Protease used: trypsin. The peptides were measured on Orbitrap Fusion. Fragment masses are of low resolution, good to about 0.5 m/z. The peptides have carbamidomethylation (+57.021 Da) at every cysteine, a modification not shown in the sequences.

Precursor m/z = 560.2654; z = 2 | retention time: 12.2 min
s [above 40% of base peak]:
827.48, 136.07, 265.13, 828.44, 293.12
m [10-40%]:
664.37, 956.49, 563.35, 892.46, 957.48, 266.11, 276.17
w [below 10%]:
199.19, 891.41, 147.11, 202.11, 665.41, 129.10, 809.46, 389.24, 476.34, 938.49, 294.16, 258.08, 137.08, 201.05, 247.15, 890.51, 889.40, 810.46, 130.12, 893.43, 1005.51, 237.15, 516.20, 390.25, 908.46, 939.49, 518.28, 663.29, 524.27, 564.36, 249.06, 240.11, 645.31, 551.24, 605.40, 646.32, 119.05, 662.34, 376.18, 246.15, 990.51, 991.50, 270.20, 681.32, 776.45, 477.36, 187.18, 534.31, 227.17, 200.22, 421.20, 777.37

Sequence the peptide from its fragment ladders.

With a charge of 2+, the precursor at m/z 560.2654 amounts to 1118.516 Da as a neutral molecule.

Take water plus a proton (19.018) as the start and read the y series from the C-terminus:
y1 147.11: +128.09 = K/Q
y2 276.17: +129.06 = E
y3 389.24: +113.07 = L/I
y4 476.34: +87.10 = S
y5 563.35: +87.01 = S
y6 664.37: +101.02 = T
y7 827.48: +163.11 = Y
y8 956.49: +129.01 = E
Subtracting the last y ion from MH+: 163.03 = Y

The match is the peptide YEYTSSLEK. Its calculated mass is 1118.513 Da. The masses do not tell L from I or K from Q, so that choice is not read from the ladders.

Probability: 99%
Assigned peaks: y1-H2O 129.10, y1 147.11, y2-H2O 258.08, a2 265.13, y2 276.17, b2 293.12, y3 389.24, y4 476.34, y4+i 477.36, parent-H2O^2 551.24, y5 563.35, y5+i 564.36, y6 664.37, y6+i 665.41, y7-H2O 809.46, y7 827.48, y7+i 828.44, y8-H2O 938.49, y8 956.49, y8+i 957.48